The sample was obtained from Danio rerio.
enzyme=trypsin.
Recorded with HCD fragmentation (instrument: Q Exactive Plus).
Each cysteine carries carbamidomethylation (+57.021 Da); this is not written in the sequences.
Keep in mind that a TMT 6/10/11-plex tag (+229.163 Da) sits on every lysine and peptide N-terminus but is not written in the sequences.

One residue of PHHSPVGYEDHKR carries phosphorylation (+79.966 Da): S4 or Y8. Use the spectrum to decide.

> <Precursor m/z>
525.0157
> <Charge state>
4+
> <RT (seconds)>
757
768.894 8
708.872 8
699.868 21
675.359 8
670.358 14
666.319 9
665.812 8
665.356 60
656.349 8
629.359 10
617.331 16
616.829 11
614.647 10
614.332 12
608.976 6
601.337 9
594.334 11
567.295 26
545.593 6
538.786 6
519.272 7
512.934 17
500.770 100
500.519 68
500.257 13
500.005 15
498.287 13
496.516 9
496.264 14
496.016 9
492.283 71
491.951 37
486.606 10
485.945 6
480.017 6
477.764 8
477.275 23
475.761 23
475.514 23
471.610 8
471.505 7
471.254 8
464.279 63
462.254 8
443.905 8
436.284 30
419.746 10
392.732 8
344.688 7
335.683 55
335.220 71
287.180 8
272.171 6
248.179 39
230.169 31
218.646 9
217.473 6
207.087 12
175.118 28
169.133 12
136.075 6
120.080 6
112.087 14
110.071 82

ion(s): y7²⁺ at 567.295, y8²⁺ at 616.829 and y9²⁺ at 665.356 | fits: S4 | does not fit: Y8. Site assignment: S4 (PHHS[Phospho]PVGYEDHKR).

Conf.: confident, 99%
Peak identities: 175.118 is y1; 335.220 is y3²⁺; 392.732 is y4²⁺; 538.786 is y6²⁺; 567.295 is y7²⁺; 616.829 is y8²⁺; 665.356 is y9²⁺; 443.905 is y9³⁺; 464.279 is b2; 601.337 is b3; 656.349 is y9-H2O²⁺; 699.868 is y10-H3PO4²⁺; 670.358 is b4-H3PO4; 335.683 is b4-H3PO4²⁺; 462.254 is b7-H3PO4²⁺; 665.812 is b10-H3PO4²⁺; 436.284 is a2; 500.519 is prec-H3PO4⁴⁺; 110.071 is Imm-H; 112.087 is Imm-R-NH3; 136.075 is Imm-Y; 230.169 is cleaved tag; 500.770 is prec-H3PO4⁴⁺ isotope; 617.331 is y8²⁺ isotope; 666.319 is b10-H3PO4²⁺ isotope